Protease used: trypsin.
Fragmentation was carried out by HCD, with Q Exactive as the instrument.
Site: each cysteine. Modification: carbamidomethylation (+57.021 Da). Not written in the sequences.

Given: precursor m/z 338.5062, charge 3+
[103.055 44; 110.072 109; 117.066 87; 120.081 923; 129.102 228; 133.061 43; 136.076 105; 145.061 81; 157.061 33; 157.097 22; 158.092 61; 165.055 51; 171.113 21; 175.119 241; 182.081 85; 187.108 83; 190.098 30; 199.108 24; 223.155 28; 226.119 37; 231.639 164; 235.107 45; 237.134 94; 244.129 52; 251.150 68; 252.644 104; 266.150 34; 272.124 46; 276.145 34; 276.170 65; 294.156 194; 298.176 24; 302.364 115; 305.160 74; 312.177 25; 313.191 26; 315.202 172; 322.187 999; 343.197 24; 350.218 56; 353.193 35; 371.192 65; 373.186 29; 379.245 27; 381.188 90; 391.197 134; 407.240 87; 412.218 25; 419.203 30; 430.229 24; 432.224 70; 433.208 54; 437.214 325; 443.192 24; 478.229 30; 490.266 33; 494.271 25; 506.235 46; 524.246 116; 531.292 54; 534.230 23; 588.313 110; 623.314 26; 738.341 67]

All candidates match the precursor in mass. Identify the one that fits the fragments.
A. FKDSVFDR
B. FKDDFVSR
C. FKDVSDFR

FKDVSDFR (C).

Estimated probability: 0.99
Explained peaks: 120.081: Imm-F, 158.092: y1-NH3+, 175.119: y1+, 187.108: internal-VS, 244.129: internal-KD, 276.170: b2+, 305.160: y2-NH3+, 322.187: y2+, 343.197: internal-KDV, 373.186: b3-H2O+, 391.197: b3+, 419.203: y3-H2O+, 430.229: internal-KDVS, 437.214: y3+, 490.266: b4+, 506.235: y4-H2O+, 524.246: y4+, 623.314: y5+, 738.341: y6+